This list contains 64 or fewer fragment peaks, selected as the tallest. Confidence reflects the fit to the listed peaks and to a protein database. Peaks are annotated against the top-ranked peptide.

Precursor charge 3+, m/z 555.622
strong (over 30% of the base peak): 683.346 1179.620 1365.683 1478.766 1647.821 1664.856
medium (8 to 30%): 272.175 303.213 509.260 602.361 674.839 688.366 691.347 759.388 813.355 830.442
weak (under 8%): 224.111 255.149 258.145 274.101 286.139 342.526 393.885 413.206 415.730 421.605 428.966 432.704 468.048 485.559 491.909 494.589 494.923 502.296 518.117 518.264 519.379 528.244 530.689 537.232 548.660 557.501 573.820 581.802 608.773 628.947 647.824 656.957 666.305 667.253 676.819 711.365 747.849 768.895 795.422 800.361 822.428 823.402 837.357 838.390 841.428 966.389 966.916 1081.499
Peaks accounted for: a2 272.175; internal GEV 286.139; y4 502.296; y10-NH3^2 581.802; y11^2 647.824; y12^2 683.346; y6 688.366; b7-H2O 822.428; b7-NH3 823.402; y10 1179.620; y12 1365.683; y13 1478.766; prec 1664.856
Best hit: WLADRPTHGEVLDR
Conf.: 0.99
Could also be: none found
Modified residues: none | Chemical formula: C73H113N23O22 | Calculated mass: 1663.8431 Da | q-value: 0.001 | From protein: Sensor protein DivL (divL, Q9RQQ9) | Location: 315-328 | Taxon: Caulobacter vibrioides | Specificity: one end was not made by the enzyme | Order not fixed by the main ion series: R5-H8, G9-E10, V11-R14

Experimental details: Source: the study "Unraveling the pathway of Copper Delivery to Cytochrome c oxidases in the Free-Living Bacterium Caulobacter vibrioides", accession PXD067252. The sample was taken from Caulobacter vibrioides NA1000. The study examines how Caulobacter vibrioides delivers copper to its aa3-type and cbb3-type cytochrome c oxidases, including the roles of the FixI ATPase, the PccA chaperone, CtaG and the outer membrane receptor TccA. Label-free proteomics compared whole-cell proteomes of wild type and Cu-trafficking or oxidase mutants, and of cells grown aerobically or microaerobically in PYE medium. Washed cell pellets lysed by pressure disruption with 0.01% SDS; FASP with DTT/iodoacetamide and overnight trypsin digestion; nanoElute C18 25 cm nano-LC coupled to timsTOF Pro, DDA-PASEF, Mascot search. Sample details: strain: NA1000; material: whole cells. Protease used: trypsin. Acquisition was done on timsTOF Pro.